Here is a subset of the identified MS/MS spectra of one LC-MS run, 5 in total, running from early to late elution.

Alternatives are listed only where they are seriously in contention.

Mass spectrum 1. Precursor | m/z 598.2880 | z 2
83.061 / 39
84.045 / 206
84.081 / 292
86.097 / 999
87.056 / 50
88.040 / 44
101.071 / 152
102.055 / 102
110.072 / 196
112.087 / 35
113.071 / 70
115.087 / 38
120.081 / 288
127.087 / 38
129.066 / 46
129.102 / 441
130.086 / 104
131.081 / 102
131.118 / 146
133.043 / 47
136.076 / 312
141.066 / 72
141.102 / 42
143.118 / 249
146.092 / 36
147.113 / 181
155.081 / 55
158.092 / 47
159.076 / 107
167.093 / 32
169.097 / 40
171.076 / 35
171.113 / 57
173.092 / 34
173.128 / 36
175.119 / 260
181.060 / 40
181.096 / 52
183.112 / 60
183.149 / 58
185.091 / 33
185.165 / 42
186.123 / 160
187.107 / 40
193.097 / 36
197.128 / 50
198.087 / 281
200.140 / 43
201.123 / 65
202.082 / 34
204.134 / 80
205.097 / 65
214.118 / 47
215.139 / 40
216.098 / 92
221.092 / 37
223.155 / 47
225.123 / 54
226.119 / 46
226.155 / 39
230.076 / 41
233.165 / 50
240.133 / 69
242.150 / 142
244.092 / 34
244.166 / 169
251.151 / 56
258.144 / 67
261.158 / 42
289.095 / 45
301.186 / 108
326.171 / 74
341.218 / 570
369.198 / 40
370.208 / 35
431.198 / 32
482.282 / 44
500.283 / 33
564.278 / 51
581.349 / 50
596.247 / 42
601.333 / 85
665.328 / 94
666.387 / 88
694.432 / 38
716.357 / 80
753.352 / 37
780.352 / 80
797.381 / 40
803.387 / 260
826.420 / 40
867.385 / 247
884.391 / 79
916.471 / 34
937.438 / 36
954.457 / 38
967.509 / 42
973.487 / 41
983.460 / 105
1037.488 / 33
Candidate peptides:
1. ASGLSDTEM(+15.99)LR - 99%
Modified residues: oxidation on M9 | Chemical formula: C47H82N14O20S | Theoretical neutral mass: 1194.5551 Da | Backbone bonds with an ion: 7 of 10 | Protein match: Phosphoribosylformylglycinamidine cyclo-ligase (PHATRDRAFT_47067, B7G2B9) | Protein positions: 1175-1185 | Species: Phaeodactylum tricornutum | Precursor neutral mass: 1194.561 Da | Order not shown by the fragments: A1-S2, E8-L10
Assignments: y1 +R at 175.119 | y4 +EM(+15.99)L at 564.278 | y5 +T at 665.328 | y6 +D at 780.352 | y7 +S at 867.385 | y9 +GL at 1037.488 | b2 +AS at 159.076 | b3 +G at 216.098 | y1-NH3 at 158.092 | y4-CH4SO at 500.283 | y5-CH4SO at 601.333 | y6-CH4SO at 716.357 | y7-CH4SO at 803.387 | y8-CH4SO at 916.471 | y9-CH4SO at 973.487 | b2-H2O at 141.066 | b3-H2O at 198.087 | a2 at 131.081 | int(SGL-H2O) at 240.133 | int(SGL) at 258.144 | Imm-E-H2O at 84.045 | Imm-L/I at 86.097 | Imm-D at 88.040 | Imm-E at 102.055 | Imm-R-NH3 at 112.087

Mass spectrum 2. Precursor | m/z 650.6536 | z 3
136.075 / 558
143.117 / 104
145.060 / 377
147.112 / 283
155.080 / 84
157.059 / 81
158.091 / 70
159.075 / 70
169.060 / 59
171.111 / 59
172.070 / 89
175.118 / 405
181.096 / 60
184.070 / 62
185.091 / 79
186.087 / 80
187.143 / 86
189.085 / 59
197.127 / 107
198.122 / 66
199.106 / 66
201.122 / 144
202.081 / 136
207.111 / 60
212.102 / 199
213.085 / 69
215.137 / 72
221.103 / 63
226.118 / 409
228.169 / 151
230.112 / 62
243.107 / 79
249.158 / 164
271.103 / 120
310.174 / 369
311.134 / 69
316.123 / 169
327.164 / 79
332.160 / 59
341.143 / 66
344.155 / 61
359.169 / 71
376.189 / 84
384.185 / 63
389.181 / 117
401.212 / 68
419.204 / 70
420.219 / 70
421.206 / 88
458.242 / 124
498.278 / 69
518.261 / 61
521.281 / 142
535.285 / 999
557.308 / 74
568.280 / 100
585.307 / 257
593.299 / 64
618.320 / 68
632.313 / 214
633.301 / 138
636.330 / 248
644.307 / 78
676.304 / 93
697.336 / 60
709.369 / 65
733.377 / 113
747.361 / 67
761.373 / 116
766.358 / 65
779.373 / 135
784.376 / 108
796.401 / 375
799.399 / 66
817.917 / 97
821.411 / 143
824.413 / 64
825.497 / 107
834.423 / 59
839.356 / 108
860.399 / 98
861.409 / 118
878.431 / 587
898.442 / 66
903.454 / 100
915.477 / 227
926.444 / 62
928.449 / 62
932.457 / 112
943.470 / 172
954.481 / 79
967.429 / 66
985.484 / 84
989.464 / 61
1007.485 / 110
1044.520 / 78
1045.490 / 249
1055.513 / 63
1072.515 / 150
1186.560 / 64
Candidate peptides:
1. SGGNIRPNFEGGQTPQYK - 99%
Modified residues: none | Chemical formula: C84H128N26O28 | Theoretical neutral mass: 1948.9391 Da | Backbone bonds with an ion: 14 of 17 | Protein match: Large ribosomal subunit protein uL15/eL18 domain-containing protein (PTTT1_LOCUS8584, A0A8J9TFK5) | Protein positions: 42-59 | Species: Phaeodactylum tricornutum | Precursor neutral mass: 1948.939 Da | Order not shown by the fragments: S1-G2, P7-N8, P15-Q16
Assignments: y1 +K at 147.112 | y2 +Y at 310.174 | y4 +PQ at 535.285 | y5 +T at 636.330 | y7 +GQ at 821.411 | y8 +G at 878.431 | y13²⁺ at 761.373 | y14²⁺ +I at 817.917 | y16²⁺ +GN at 903.454 | b2 +SG at 145.060 | b3 +G at 202.081 | b4 +N at 316.123 | b6 +IR at 585.307 | b8 +PN at 796.401 | b9 +F at 943.470 | b10 +E at 1072.515 | b12 +GG at 1186.560 | y3-H2O at 420.219 | y3-NH3 at 421.206 | y4-NH3 at 518.261 | y5-H2O at 618.320 | y6-NH3 at 747.361 | y8-NH3 at 861.409 | y9-H2O at 989.464 | b3-H2O at 184.070 | b6-NH3 at 568.280 | b8-NH3 at 779.373 | b9-NH3 at 926.444 | a9 at 915.477 | a10 at 1044.520 | int(GQ-CO) at 158.091 | int(TP-CO) at 171.111 | int(GN) at 172.070 | int(TP-H2O) at 181.096 | int(GQ) at 186.087 | int(PQ-CO) at 198.122 | int(TP) at 199.106 | int(PN) at 212.102 | int(PQ) at 226.118 | int(QT) at 230.112 | int(GGQ) at 243.107 | int(QTP) at 327.164 | int(GGQT) at 344.155 | int(PNF) at 359.169 | int(GQTP) at 384.185 | int(PQY) at 389.181 | Imm-Y at 136.075

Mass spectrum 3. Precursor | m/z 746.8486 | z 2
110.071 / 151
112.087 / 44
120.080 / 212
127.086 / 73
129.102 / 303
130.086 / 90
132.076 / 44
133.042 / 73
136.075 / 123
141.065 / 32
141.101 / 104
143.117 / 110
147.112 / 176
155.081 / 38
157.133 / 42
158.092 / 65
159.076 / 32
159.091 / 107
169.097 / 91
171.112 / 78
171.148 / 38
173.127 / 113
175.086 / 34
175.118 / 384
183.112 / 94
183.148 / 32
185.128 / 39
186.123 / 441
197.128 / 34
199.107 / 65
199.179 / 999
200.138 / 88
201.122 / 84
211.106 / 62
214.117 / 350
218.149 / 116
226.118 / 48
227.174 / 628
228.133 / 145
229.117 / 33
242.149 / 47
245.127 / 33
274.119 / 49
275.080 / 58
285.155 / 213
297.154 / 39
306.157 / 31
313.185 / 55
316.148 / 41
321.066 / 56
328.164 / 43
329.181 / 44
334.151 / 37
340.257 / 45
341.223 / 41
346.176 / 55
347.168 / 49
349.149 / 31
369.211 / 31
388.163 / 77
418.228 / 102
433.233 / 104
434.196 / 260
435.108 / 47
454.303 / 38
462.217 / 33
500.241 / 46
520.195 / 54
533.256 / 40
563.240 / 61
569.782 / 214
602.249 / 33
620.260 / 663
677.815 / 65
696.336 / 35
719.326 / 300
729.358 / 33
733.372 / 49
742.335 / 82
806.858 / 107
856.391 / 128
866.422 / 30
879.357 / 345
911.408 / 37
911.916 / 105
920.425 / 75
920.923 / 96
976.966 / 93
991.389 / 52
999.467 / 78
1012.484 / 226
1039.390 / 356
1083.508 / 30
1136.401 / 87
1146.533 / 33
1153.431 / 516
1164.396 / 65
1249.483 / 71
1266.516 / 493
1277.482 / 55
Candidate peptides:
1. LILNC(+57.02)C(+57.02)VGESGDR - 99%
Modified residues: carbamidomethylation on C5 and carbamidomethylation on C6 | Chemical formula: C59H101N19O22S2 | Theoretical neutral mass: 1491.6810 Da | Backbone bonds with an ion: 10 of 12 | Protein match: 50S ribosomal protein L5, chloroplastic (PTTT1_LOCUS32533, A0A8J9SAR4) | Protein positions: 17-29 | Species: Phaeodactylum tricornutum | Precursor neutral mass: 1491.683 Da | Order not shown by the fragments: G11-D12
Assignments: y1 +R at 175.118 | y3 +GD at 347.168 | y4 +S at 434.196 | y5 +E at 563.240 | y6 +G at 620.260 | y7 +V at 719.326 | y8 +C(+57.02) at 879.357 | y9 +C(+57.02) at 1039.390 | y9²⁺ at 520.195 | y10 +N at 1153.431 | y11 +L at 1266.516 | b2 +LI at 227.174 | b3 +L at 340.257 | b4 +N at 454.303 | b10 at 1146.533 | y1-NH3 at 158.092 | y6-H2O at 602.249 | y10-NH3 at 1136.401 | y11-NH3 at 1249.483 | b7-NH3 at 856.391 | a2 at 199.179 | int(LN-CO) at 200.138 | int(LN) at 228.133 | int(NC(+57.02)) at 275.080 | int(C(+57.02)C(+57.02)) at 321.066 | int(LNC(+57.02)) at 388.163 | int(NC(+57.02)C(+57.02)) at 435.108 | Imm-R-NH3 at 112.087 | Imm-C(cam) at 133.042

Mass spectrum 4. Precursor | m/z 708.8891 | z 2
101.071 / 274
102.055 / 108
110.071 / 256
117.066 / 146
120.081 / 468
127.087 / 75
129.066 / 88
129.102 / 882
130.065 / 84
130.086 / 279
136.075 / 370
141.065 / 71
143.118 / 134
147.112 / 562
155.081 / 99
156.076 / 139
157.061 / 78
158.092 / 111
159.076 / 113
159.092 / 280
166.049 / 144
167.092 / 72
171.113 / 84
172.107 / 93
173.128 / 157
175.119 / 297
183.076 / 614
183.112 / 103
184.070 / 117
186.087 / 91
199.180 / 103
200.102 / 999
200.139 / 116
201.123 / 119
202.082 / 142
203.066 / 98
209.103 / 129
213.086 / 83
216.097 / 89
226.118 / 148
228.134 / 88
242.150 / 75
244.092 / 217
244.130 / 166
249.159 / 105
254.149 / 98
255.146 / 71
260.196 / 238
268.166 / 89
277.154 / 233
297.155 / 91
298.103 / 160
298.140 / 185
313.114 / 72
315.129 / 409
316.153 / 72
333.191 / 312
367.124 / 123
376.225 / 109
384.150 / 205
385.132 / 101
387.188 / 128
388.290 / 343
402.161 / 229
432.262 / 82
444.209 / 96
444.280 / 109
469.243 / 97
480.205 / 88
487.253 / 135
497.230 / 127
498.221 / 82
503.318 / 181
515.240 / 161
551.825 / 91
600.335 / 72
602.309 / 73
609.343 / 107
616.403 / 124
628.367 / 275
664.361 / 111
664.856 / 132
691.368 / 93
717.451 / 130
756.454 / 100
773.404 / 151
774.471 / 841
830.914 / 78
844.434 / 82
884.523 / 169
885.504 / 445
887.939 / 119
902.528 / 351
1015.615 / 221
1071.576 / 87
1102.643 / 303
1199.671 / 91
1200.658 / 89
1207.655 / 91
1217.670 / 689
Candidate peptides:
1. AQDSLQGTLDKLK - 99%
Modified residues: none | Chemical formula: C60H105N17O22 | Theoretical neutral mass: 1415.7620 Da | Backbone bonds with an ion: 11 of 12 | Protein match: Uncharacterized protein (PTTT1_LOCUS1265, A0A8J9X013) | Protein positions: 143-155 | Species: Phaeodactylum tricornutum | Precursor neutral mass: 1415.764 Da | Order not shown by the fragments: A1-Q2
Assignments: y1 +K at 147.112 | y2 +L at 260.196 | y3 +K at 388.290 | y4 +D at 503.318 | y5 +L at 616.403 | y6 +T at 717.451 | y7 +G at 774.471 | y8 +Q at 902.528 | y9 +L at 1015.615 | y10 +S at 1102.643 | y10²⁺ at 551.825 | y11 +D at 1217.670 | y11²⁺ at 609.343 | b2 +AQ at 200.102 | b3 +D at 315.129 | b4 +S at 402.161 | b5 +L at 515.240 | y1-H2O at 129.102 | y1-NH3 at 130.086 | y7-H2O at 756.454 | y8-H2O at 884.523 | y8-NH3 at 885.504 | y11-H2O at 1199.671 | y11-H2O²⁺ at 600.335 | y12-H2O²⁺ at 664.361 | y12-NH3²⁺ at 664.856 | b2-NH3 at 183.076 | b3-NH3 at 298.103 | b4-H2O at 384.150 | b4-NH3 at 385.132 | b5-H2O at 497.230 | b5-NH3 at 498.221 | a2 at 172.107 | a5 at 487.253 | int(GT-H2O) at 141.065 | int(QG-CO) at 158.092 | int(GT) at 159.076 | int(SL-CO) at 173.128 | int(SL-H2O) at 183.112 | int(QG) at 186.087 | int(SL) at 201.123 | int(DS) at 203.066 | int(QD-CO) at 216.097 | int(LQ) at 242.150 | int(QD) at 244.092 | int(DK) at 244.130 | int(GTLD) at 387.188 | int(QDSL) at 444.209 | Imm-Q at 101.071

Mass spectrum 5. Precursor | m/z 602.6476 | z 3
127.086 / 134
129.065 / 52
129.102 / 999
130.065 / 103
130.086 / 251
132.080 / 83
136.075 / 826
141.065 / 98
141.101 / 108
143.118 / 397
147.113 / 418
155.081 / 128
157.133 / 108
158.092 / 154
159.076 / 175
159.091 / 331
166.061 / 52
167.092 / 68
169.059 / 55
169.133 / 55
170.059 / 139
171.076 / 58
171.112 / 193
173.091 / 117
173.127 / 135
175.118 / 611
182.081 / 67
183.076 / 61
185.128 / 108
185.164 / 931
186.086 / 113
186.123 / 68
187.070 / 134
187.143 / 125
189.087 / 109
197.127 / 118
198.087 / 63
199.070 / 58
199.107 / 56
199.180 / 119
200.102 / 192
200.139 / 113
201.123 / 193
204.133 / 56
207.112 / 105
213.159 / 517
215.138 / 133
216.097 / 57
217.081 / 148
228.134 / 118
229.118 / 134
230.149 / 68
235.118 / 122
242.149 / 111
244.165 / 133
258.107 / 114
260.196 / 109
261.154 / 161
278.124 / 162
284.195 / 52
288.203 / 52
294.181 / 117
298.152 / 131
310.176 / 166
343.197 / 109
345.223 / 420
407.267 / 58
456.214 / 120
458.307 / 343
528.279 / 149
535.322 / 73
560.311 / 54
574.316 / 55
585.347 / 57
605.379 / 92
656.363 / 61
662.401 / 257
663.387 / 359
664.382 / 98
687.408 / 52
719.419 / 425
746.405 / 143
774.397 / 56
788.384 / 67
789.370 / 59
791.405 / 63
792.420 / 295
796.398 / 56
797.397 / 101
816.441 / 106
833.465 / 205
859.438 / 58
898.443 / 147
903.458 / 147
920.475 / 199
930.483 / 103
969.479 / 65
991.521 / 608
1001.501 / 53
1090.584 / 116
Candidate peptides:
1. WKGTVTDANNGGFIGIR - 99%
Modified residues: none | Chemical formula: C80H124N24O24 | Theoretical neutral mass: 1804.9220 Da | Backbone bonds with an ion: 11 of 16 | Protein match: NADH:ubiquinone oxidoreductase intermediate-associated protein 30 domain-containing protein (PHATRDRAFT_49580, B7GB40) | Protein positions: 114-130 | Species: Phaeodactylum tricornutum | Precursor neutral mass: 1804.921 Da | Order not shown by the fragments: W1-K2, G3-D7
Assignments: y1 +R at 175.118 | y2 +I at 288.203 | y3 +G at 345.223 | y4 +I at 458.307 | y5 +F at 605.379 | y6 +G at 662.401 | y7 +G at 719.419 | y8 +N at 833.465 | b2²⁺ +WK at 158.092 | b7 at 788.384 | b8 +A at 859.438 | y8-NH3 at 816.441 | y9-NH3 at 930.483 | y10-NH3 at 1001.501 | b2-NH3 at 298.152 | int(IGI) at 284.195 | Imm-W at 159.091

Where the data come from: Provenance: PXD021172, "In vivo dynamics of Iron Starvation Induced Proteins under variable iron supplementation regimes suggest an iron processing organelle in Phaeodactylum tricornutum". The sample originates from Phaeodactylum tricornutum. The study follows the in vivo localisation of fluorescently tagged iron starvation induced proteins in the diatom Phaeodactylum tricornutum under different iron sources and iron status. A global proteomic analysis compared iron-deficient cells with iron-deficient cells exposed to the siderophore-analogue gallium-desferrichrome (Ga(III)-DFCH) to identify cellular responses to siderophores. Conditions of this sample: material: cells. Proteins were cut into peptides with trypsin. Run on Q Exactive Plus.